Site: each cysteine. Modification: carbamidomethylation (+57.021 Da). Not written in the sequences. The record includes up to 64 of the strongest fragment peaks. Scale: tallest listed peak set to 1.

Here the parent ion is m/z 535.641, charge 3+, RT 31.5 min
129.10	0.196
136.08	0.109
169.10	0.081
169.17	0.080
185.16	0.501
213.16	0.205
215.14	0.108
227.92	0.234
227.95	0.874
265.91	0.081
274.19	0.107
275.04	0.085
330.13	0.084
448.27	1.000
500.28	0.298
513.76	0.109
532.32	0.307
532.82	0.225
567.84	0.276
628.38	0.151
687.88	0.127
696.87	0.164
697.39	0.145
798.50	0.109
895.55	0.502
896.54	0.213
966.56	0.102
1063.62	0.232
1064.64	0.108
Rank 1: VIEEAPAPGIKPEVR
Confidence in the match: 0.99
Mods: none | Molecular formula: C72H121N19O22 | Backbone bonds with an ion: 9 of 14 | Neutral mass: 1603.901 Da | Stretches of unproven order: V1-I2, G9-I10, P12-E13, V14-R15
Labelled peaks: 448.27 is y8^2+ | 895.55 is y8 | 185.16 is a2 | 532.32 is y10^2+ | 500.28 is y4 | 567.84 is y11^2+ | 1063.62 is y10 | 213.16 is b2 | 696.87 is y13^2+ | 628.38 is y5 | 687.88 is y13-H2O^2+ | 798.50 is y7 | 274.19 is y2 | 966.56 is y9 | 330.13 is internal EEA | 169.10 is internal AP

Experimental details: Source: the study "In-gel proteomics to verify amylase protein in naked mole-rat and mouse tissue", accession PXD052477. The study's record names Mus musculus and Heterocephalus glaber. enzyme=trypsin. Instrument: Orbitrap Exploris 480; fragmentation: HCD.